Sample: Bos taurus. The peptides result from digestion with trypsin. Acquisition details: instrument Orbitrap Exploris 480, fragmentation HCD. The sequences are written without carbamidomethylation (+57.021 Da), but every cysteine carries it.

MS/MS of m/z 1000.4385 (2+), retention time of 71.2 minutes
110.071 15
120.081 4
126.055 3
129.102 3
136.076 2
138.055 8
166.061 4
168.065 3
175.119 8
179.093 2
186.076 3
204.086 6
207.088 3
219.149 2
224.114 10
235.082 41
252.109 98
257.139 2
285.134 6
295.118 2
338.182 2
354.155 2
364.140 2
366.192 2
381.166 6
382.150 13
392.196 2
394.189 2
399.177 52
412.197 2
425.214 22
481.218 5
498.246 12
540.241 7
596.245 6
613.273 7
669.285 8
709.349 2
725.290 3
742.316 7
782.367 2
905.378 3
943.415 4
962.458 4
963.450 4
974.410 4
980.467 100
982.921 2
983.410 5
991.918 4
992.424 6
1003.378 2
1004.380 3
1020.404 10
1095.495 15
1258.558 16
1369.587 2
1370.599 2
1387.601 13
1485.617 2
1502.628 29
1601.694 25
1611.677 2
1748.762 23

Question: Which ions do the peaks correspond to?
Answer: 175.119 y_1 +R; 338.182 y_2 +Y; 425.214 y_3 +S; 540.241 y_4 +D; 669.285 y_5 +E; 782.367 y_6 +I; 980.467 y_8 +PT; 1095.495 y_9 +D; 1258.558 y_10 +Y; 1387.601 y_11 +E; 1502.628 y_12 +D; 1601.694 y_13 +V; 1748.762 y_14 +F; 943.415 y_15(2+) +H; 252.109 b_2 +NH; 399.177 b_3 +F; 498.246 b_4 +V; 613.273 b_5 +D; 742.316 b_6 +E; 905.378 b_7 +Y; 1020.404 b_8 +D; 962.458 y_8-H2O; 963.450 y_8-NH3; 1369.587 y_11-H2O; 235.082 b_2-NH3; 381.166 b_3-H2O; 382.150 b_3-NH3; 481.218 b_4-NH3; 596.245 b_5-NH3; 725.290 b_6-NH3; 1003.378 b_8-NH3; 224.114 a_2; 991.918 prec-NH3(2+); 257.139 internal-HF-CO; 285.134 internal-HF; 110.071 H immonium; 120.081 F immonium; 136.076 Y immonium; 992.424 prec-NH3(2+) iso1; 1370.599 y_11-H2O iso1

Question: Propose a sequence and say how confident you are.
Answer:
1. NHFVDEYDPTIEDSYR: 0.99

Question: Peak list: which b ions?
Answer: b2, b3, b4, b5, b6, b7 and b8.

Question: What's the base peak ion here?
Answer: m/z 980.467 is y_8: the last 8 residues (PTIEDSYR), charge 1+.

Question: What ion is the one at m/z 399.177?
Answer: What appears at m/z 399.177 is b_3, namely the first 3 residues (NHF), charge 1+.